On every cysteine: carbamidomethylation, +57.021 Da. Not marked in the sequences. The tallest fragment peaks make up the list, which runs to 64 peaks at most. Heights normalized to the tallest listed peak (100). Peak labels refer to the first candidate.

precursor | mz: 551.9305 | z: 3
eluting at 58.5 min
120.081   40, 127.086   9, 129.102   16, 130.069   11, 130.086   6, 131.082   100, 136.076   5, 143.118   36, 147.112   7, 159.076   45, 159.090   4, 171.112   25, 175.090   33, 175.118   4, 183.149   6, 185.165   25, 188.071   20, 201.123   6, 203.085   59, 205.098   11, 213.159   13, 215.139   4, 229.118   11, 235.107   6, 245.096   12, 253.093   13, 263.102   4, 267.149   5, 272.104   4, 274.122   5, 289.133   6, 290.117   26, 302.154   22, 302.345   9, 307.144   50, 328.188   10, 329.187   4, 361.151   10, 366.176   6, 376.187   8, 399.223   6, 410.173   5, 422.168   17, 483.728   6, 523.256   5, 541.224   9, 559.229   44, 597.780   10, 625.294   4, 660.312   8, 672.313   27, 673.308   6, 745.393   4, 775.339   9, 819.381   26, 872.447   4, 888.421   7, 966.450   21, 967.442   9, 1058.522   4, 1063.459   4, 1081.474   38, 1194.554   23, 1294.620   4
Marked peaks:
ion	m/z
y1 +K	147.112
y2 +C	307.144
y3 +D	422.168
y4 +H	559.229
y5 +L	672.313
y6 +F	819.381
y7 +F	966.450
y7²⁺	483.728
y8 +D	1081.474
y9 +L	1194.554
y9²⁺	597.780
b2 +SA	159.076
b3 +M	290.117
b4 +A	361.151
y1-H2O	129.102
y1-NH3	130.086
y2-H2O	289.133
y4-H2O	541.224
y8-H2O	1063.459
b3-H2O	272.104
a2	131.082
int(AV-CO)	143.118
int(AV)	171.112
int(AM-CO)	175.090
int(VL-CO)	185.165
int(LD-CO)	201.123
int(AM)	203.085
int(VL)	213.159
int(LD)	229.118
int(DF-CO)	235.107
int(HD)	253.093
int(DF)	263.102
int(AMA)	274.122
int(MAV)	302.154
int(VLD)	328.188
int(LHD)	366.176
int(LDF)	376.187
int(AVLD)	399.223
int(DFF)	410.173
int(LDFF)	523.256
immonium F	120.081
Peptide: SAMAVLDFFLHDCK
ID confidence: confident, 99%
Mods: only the fixed ones | Formula: C74H112N18O21S2 | Theoretical neutral mass: 1652.7691 Da | Explained intensity: 84% | Cleavages seen: 12 of 13 | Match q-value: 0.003 | Taxon: Giardia duodenalis | Peptide ends: one end was not made by the enzyme | Order not fixed by the main ion series: S1-A2

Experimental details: Material from Giardia duodenalis assemblage B was analysed. The sample: strain: WBC6; material: trophozoites; genotype: wild type (untransfected); medium: modified TYI-S-33. Proteolysis: trypsin. Fragmentation was carried out by HCD, with Q Exactive HF as the instrument.